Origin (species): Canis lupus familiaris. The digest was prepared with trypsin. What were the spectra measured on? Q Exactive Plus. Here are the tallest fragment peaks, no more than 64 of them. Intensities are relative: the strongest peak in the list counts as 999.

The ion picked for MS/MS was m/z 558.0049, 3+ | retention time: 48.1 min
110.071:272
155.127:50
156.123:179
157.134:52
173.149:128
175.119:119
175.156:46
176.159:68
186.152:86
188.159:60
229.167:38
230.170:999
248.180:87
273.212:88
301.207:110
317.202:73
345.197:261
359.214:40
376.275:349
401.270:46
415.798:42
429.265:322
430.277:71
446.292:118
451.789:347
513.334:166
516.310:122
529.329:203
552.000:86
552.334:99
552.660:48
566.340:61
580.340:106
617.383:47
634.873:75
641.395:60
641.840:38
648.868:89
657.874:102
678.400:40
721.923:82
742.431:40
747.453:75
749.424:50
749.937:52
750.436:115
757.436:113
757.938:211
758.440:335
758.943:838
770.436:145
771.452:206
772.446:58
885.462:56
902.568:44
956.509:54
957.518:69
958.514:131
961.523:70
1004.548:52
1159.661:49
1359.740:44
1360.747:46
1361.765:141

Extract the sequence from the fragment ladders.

The precursor ion at m/z 558.0049 carries charge 3+, so its neutral mass is 1670.993 Da.

The y ladder begins at 19.018 (water plus a proton) and is read from the C-terminus:
y1 376.275: +357.257 = K(+229.16)
y2 513.334: +137.059 = H
y3 641.395: +128.061 = Q
y4 770.436: +129.041 = E
y5 885.462: +115.026 = D
Remainder from the last y ion to MH+: 786.54 = an unresolved gap

b ladder, read from the N-terminal end, beginning with a proton (1.007):
b1 317.202: +316.195 = S with the terminal +229.16
b 902.568: +585.366 = an unresolved gap
b 1159.661: +257.093 = a gap (could be C(+57.02) + P, or E + Q, in either order)
Remaining mass between the last b ion and MH+ - H2O: 494.33 = a gap (could be H + K(+229.16), in either order)

Given the precursor mass, the b ion at 317.202 and the y ion at 885.462 break bonds that are 470.34 apart: a gap (could be K(+229.16) + L/I, in either order)

Reading, N- to C-terminus: (+229.16)-S<gap 470.34>DEQHK(+229.16) (unresolved stretches are given as masses).

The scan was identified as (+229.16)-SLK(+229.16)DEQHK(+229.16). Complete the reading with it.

- LK(+229.16): calculated 470.342, observed 470.34
Peptide mass: 1670.992 Da (calculated).

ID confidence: confident, 99%
Ion assignments: 110.071 = immonium H, 230.170 = whole tag, 317.202 = b1, 376.275 = y1, 451.789 = b4 2+, 513.334 = y2, 516.310 = b5 2+, 552.000 = prec-H2O 3+, 552.334 = prec-NH3 3+, 580.340 = b6 2+, 641.395 = y3, 648.868 = b7 2+, 678.400 = y7 2+, 770.436 = y4, 885.462 = y5, 902.568 = b4, 1159.661 = b6